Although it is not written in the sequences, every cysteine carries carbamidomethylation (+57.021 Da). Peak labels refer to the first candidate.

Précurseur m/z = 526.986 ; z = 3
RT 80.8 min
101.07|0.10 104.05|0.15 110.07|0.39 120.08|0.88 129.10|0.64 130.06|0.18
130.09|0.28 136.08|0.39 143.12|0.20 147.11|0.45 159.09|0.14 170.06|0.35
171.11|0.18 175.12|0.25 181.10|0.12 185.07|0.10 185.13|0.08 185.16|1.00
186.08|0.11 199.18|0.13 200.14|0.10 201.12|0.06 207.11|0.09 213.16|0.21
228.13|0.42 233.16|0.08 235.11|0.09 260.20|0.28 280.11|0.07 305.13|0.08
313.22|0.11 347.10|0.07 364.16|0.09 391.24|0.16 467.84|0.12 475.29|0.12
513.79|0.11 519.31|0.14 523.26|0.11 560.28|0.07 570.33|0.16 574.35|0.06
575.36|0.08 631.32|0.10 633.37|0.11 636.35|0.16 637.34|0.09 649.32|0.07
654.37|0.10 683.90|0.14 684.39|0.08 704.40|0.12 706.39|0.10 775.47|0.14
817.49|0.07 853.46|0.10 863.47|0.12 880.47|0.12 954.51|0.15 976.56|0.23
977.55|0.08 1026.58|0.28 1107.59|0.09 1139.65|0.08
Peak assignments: 104.05 imm(M), 110.07 imm(H), 129.10 y1-H2O, 130.09 y1-NH3, 147.11 y1, 185.16 a2, 213.16 b2, 228.13 internal LGG, 260.20 y2, 391.24 y3, 513.79 y10²⁺, 570.33 y11²⁺, 575.36 y5, 683.90 y14²⁺, 775.47 y7, 1026.58 y10, 1139.65 y11
Candidate sequences:
* VLGGLLGGHSLAIMLK (very strong, 99%)
Modifications: none | Molecular formula: C72H127N19O18S | Share of listed intensity explained: 43% | Cleavages seen: 8 of 15 | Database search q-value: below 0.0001 | Source protein: ER degradation-enhancing alpha-mannosidase-like protein 3 (EDEM3, Q9BZQ6) | Species: Homo sapiens | Precursor neutral mass: 1577.936 Da | Residues whose order the peaks leave open: V1-L2, G3-L5, G7-H9, S10-L11, A12-I13

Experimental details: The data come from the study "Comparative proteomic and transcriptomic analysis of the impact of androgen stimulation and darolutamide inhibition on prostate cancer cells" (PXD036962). The sample was taken from Homo sapiens. Sample details: strain: VCaP; material: prostate cancer cell line. Proteins were proteolysed with trypsin. Mass spectrometer: Q Exactive Plus. Fragmentation method: HCD.